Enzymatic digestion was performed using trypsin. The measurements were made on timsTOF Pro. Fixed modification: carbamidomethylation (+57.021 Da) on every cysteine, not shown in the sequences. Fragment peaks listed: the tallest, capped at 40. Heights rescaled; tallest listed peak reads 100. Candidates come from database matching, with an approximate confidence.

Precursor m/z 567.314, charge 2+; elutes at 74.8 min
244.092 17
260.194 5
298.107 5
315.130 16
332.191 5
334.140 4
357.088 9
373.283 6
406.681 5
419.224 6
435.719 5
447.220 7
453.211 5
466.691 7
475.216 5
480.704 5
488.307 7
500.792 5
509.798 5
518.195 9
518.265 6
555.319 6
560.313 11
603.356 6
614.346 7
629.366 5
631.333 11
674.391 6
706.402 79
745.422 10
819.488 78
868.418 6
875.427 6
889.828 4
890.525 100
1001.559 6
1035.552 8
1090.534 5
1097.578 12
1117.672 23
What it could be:
- DQAIFADLIK, 0.99
PTMs: none
Bond coverage: 7 of 9
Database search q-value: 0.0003
Ion assignments:
  890.525 y8
  706.402 y6
  819.488 y7
  244.092 b2
  315.130 b3
  488.307 y4
  447.220 internal IFAD
  1001.559 y9-NH3
  373.283 y3
  509.798 y9^2
  298.107 b3-NH3
  500.792 y9-H2O^2
  260.194 y2
  334.140 internal FAD